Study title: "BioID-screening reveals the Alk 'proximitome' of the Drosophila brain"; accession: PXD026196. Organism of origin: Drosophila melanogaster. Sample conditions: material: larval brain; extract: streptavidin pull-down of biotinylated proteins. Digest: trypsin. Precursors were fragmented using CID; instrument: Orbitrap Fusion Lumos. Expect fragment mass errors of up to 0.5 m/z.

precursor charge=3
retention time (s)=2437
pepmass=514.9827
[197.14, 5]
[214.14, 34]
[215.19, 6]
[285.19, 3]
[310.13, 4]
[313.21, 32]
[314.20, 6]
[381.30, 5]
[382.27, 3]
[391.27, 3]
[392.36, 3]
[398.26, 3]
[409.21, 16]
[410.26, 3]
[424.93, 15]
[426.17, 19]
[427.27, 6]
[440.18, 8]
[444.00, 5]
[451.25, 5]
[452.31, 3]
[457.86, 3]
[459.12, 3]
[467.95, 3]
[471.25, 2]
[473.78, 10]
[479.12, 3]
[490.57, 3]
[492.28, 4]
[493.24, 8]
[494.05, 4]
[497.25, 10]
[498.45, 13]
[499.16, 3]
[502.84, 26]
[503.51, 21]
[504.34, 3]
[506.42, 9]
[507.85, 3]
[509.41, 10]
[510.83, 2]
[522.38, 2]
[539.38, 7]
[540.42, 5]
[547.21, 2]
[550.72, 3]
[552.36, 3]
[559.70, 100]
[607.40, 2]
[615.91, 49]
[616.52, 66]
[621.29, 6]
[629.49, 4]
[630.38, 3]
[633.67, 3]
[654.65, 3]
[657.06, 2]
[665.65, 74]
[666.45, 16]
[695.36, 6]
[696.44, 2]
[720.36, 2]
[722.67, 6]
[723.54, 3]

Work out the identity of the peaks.
- b2-NH3, 197.14
- b2, 214.14
- a3, 285.19
- b3, 313.21
- b4-NH3, 409.21
- b4-NH3 isotope, 410.26
- y5^2, 424.93
- b4, 426.17
- b4 isotope, 427.27
- y1, 451.25
- b9-H2O^2, 473.78
- y6^2, 502.84
- b5, 539.38
- y7^2, 559.70
- y8^2, 615.91
- y9^2, 665.65

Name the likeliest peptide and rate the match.
VNVLIRPDGQK(+304.21) (0.99)

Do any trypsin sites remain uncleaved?
Missed cleavages: none.

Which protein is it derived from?
IP17216p (RpL23a, A1A6X4), residues 237 to 247.

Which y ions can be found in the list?
y1, y5, y6, y7, y8 and y9.